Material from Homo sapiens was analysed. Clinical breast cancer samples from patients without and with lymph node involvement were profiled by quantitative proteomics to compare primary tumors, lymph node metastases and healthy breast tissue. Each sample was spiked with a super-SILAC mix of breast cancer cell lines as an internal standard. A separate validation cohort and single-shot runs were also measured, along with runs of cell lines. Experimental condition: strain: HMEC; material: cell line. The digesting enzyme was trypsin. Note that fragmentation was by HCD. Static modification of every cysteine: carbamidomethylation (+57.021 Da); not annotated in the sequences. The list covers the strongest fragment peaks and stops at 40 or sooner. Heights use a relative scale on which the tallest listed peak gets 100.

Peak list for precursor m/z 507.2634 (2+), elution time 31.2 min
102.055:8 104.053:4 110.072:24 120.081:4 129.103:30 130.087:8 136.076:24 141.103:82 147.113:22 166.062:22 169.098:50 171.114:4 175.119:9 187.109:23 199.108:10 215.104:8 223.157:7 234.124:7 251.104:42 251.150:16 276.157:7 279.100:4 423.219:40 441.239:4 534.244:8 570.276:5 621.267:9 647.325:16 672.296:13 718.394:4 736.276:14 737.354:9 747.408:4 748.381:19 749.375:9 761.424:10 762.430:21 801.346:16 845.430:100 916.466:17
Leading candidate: PAPTLEEEK
P(correct): 99%
PTMs: none; Monoisotopic mass: 1012.5077 Da; Precursor error: +4.5 ppm; Share of listed intensity explained: 59%; Backbone bonds with an ion: 7 of 8; Source protein: SH2 domain-containing protein 4A (SH2D4A, Q9H788); Protein positions: 161-169; Organism: Homo sapiens; Order not fixed by the main ion series: none
Labelled peaks:
imm. E: 102.055
y1-H2O+: 129.103
y1-NH3+: 130.087
a2+: 141.103
y1+: 147.113
b2+: 169.098
int. PT-CO: 171.114
int. PT: 199.108
y2+: 276.157
y7++: 423.219
int. PTLE: 441.239
y4+: 534.244
int. PTLEE: 570.276
y5+: 647.325
y6+: 748.381
y7+: 845.430
y8+: 916.466